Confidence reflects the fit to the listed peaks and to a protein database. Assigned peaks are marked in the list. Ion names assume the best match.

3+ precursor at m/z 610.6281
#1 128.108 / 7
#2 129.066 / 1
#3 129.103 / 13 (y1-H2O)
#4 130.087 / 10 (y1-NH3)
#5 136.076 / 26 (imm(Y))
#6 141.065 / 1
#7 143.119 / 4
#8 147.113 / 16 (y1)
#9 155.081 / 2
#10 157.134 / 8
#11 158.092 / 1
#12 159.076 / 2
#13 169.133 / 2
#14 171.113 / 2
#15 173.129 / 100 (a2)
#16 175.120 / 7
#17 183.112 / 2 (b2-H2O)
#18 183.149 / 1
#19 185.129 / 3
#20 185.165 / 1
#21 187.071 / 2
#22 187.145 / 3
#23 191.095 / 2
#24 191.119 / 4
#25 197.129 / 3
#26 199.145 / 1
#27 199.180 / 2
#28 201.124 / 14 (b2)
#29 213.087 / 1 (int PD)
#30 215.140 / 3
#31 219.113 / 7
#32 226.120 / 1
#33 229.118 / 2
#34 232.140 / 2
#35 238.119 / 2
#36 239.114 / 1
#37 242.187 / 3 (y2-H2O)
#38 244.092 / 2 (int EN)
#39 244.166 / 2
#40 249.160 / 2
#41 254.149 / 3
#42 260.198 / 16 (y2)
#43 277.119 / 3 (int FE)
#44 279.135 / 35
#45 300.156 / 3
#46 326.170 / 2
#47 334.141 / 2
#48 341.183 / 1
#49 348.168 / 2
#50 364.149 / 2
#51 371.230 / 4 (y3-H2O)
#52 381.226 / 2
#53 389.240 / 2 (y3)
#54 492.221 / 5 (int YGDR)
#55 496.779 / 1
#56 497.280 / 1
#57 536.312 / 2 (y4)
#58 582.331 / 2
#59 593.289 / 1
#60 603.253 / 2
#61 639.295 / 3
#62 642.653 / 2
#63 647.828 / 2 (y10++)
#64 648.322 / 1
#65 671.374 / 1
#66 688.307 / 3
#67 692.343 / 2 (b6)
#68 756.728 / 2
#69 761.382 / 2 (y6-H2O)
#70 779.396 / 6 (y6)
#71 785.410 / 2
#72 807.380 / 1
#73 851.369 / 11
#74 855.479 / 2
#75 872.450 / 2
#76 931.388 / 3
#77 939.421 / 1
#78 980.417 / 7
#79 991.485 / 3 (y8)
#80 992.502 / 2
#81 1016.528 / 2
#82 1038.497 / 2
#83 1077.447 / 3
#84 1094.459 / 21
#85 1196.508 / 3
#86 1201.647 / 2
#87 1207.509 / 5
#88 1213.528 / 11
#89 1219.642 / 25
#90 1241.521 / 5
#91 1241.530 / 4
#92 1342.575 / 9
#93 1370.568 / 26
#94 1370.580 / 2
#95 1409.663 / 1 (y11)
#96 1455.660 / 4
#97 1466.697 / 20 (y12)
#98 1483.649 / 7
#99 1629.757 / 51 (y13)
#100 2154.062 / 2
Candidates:
- SIYGDRFPDENFELK, very strong, 99%
Molecular formula: C83H120N20O27
Calculated mass: 1828.8632 Da
Share of listed intensity explained: 49%
Backbone bonds with an ion: 11 of 14
Taxon: Streptomyces rimosus
Neutral mass: 1828.862 Da
Order not fixed by the main ion series: S1-I2, P8-D9, E10-N11

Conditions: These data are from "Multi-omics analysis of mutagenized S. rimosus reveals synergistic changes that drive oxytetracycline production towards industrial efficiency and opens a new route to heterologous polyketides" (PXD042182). Sample organism: Streptomyces rimosus subsp. rimosus. Sample details: material: cells. Peptides were produced with trypsin as the protease. Spectra from Q Exactive HF. Fragment m/z values are singly charged equivalents where a charge could be assigned, and as recorded otherwise.